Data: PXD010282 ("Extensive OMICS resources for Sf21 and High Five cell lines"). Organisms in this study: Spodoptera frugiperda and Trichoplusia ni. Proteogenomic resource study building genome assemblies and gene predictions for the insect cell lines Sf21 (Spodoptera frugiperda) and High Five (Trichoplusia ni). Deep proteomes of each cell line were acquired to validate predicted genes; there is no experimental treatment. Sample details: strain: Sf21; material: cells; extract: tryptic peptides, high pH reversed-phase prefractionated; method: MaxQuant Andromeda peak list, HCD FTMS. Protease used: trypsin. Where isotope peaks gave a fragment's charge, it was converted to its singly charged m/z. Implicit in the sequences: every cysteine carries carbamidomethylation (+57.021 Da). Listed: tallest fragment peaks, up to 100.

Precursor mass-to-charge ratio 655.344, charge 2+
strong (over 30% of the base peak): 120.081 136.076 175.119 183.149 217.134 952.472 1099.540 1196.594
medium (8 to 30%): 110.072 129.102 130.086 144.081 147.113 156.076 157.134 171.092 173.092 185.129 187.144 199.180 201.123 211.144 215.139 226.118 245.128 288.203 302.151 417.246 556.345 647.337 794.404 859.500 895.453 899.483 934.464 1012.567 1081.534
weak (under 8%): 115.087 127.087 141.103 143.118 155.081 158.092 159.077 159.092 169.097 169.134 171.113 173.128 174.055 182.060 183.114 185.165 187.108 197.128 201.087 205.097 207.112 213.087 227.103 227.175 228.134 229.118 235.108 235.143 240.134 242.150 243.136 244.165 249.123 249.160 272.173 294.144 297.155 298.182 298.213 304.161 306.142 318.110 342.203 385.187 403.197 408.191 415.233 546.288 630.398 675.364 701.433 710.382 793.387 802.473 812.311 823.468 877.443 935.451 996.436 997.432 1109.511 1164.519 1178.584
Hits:
1. LPFGTFTEIER	high
Matched intensity: 53%
Bond coverage: 10 of 10
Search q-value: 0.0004
Order taken from the database: none
Marked peaks:
mz,ion
120.08,imm F
158.09,y1-NH3
159.08,internal GT
175.12,y1
183.15,a2
205.10,internal FG
211.14,b2
215.14,internal EI-CO
217.13,internal PF-CO
243.14,internal EI
245.13,internal PF
249.12,internal TF
302.15,internal PFG
304.16,y2
306.14,internal FGT
403.20,internal PFGT
415.23,b4
417.25,y3
546.29,y4
647.34,y5
794.40,y6
877.44,y7-H2O
895.45,y7
934.46,y8-H2O
935.45,y8-NH3
952.47,y8
1081.53,y9-H2O
1099.54,y9
1178.58,y10-H2O
1196.59,y10